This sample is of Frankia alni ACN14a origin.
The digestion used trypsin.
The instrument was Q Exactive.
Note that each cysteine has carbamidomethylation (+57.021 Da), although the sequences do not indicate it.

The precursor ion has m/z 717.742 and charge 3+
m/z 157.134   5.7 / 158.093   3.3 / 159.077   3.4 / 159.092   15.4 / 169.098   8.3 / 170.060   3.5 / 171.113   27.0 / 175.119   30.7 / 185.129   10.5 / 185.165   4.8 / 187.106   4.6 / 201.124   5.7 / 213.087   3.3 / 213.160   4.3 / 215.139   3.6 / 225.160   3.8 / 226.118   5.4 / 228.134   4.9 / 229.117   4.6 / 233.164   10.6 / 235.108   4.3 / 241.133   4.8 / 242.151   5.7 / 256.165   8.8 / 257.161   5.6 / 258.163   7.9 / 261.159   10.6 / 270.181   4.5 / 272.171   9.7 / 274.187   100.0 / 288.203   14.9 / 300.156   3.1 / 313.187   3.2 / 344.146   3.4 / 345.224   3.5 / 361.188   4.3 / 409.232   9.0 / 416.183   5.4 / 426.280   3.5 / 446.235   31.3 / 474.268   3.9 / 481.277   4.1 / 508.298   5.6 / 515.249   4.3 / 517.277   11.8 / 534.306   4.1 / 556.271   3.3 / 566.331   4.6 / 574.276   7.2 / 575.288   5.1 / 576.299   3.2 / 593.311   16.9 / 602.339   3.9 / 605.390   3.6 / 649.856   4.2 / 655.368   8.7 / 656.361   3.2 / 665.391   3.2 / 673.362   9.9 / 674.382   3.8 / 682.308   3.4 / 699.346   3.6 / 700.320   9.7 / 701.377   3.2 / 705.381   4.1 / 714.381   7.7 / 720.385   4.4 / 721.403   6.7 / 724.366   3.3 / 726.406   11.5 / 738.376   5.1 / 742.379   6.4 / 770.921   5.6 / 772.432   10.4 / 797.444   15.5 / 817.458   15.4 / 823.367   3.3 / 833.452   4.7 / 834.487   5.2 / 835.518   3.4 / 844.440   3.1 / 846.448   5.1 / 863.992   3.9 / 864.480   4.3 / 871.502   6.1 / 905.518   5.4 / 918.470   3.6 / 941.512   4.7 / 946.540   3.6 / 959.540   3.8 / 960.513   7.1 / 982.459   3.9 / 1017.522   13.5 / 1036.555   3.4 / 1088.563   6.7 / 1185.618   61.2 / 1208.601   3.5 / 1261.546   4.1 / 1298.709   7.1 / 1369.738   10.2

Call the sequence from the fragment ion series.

The neutral mass calculated from the precursor m/z 717.742 and charge 3+ is 2150.204 Da.

y ladder from the C-terminus, baseline water + proton = 19.018:
y1 175.119: +156.101 = R
y2 272.171: +97.052 = P
y3 409.232: +137.061 = H
y4 508.298: +99.066 = V
y5 655.368: +147.070 = F
y6 726.406: +71.038 = A
y7 797.444: +71.038 = A
y8 960.513: +163.069 = Y
y9 1017.522: +57.009 = G
y10 1088.563: +71.041 = A
y11 1185.618: +97.055 = P
y12 1298.709: +113.091 = L/I
y13 1369.738: +71.029 = A
The whole peptide (MH+) lies 781.47 above the last y ion, matching unidentified residues

The b series goes from the N-terminus, and its starting value is a proton (1.007):
b2 171.113: +170.106 = a mass that would fit A + V, or G + L/I
b3 270.181: +99.068 = V

Between the cleavages of b 270.181 and y 1369.738, by the precursor mass: 512.30 = unidentified residues

Together the steps give <170.106>V<512.30>ALPAGYAAFVHPR, with each open stretch written as its mass. I and L are not distinguished.

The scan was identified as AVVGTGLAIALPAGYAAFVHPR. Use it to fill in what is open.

The gap of 170.106 is AV, calculated 170.106.
The gap of 512.30 is GTGLAI, calculated 512.296.
Whole peptide: calculated 2150.200 Da, measured 2150.204.

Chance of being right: 99%
Annotated peaks: y1-17 158.09, b2 171.11, y1 175.12, int PAG 226.12, int GLA 242.15, int VVG 256.17, b3 270.18, y2 272.17, y3 409.23, y4 508.30, y11^2+ 593.31, y12^2+ 649.86, y5 655.37, y6 726.41, y7 797.44, y19^2+ 941.51, y8 960.51, y9 1017.52, y10 1088.56, y11 1185.62, y12 1298.71, y13 1369.74